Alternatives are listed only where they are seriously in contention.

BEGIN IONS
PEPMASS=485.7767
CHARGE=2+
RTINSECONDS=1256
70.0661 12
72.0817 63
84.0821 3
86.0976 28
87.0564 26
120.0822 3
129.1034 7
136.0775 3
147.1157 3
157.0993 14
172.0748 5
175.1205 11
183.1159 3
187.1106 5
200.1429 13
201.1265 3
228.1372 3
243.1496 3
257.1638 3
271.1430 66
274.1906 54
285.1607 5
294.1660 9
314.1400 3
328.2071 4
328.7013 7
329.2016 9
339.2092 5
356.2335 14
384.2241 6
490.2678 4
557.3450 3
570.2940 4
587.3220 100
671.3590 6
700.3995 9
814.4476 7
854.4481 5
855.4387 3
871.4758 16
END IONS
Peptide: VGNLPTDVR (0.99)
Modifications: none | Chemical formula: C41H71N13O14 | Calculated monoisotopic mass: 969.5243 Da | Share of listed intensity explained: 89% | Bond coverage: 7 of 8 | From protein: Serine/arginine-rich splicing factor 9 (SRSF9, Q13242) | Protein positions: 18-26 | Taxon: Homo sapiens | Measured neutral mass: 969.539 Da
Annotated peaks: immonium P at 70.07; immonium V at 72.08; immonium L/I at 86.10; immonium N at 87.06; a2 at 129.10; b2 at 157.10; int GN at 172.07; y1 at 175.12; int NL-CO at 200.14; int NL at 228.14; a3 at 243.15; y2-NH3 at 257.16; b3 at 271.14; y2 at 274.19; y5-H2O^2 at 285.16; y5^2 at 294.17; int PTD at 314.14; a4 at 356.23; b4 at 384.22; y4 at 490.27; y5-NH3 at 570.29; y5 at 587.32; y6 at 700.40; y7 at 814.45; y8-NH3 at 854.45; y8 at 871.48

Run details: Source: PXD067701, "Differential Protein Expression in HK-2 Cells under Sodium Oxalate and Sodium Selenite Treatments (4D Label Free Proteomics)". Taxonomy: Homo sapiens. Recorded for this sample: strain: HK-2; material: cells. The enzyme used for digestion was trypsin. Instrument: Q Exactive, HCD.